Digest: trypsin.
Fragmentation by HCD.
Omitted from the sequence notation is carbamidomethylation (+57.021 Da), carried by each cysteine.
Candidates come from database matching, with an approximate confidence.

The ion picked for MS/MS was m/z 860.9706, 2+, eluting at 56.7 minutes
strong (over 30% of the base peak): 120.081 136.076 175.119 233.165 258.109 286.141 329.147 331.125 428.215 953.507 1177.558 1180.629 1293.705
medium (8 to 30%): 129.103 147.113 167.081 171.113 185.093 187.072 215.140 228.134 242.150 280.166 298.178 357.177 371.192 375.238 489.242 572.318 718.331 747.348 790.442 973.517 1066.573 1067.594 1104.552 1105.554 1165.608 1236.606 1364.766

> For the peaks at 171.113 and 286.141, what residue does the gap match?
The spacing comes out at 115.028. That corresponds to aspartate (D), residue mass 115.027.

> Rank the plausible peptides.
VADAAINIYSSAAVLSR 0.99

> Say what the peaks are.
* 175.12 = y1 +R
* 375.24 = y3 +LS
* 790.44 = y8
* 953.51 = y9 +Y
* 1180.63 = y11 +NI
* 1293.71 = y12 +I
* 1364.77 = y13 +A
* 171.11 = b2 +VA
* 286.14 = b3 +D
* 357.18 = b4 +A
* 428.22 = b5 +A
* 1105.55 = b11
* 187.07 = internal AD
* 228.13 = internal IN
* 242.15 = internal AAV
* 258.11 = internal ADA
* 329.15 = internal ADAA
* 371.19 = internal DAAI
* 136.08 = imm Y

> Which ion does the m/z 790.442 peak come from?
Ion y8 is the peak at m/z 790.442: the last 8 residues (SSAAVLSR), charge 1+.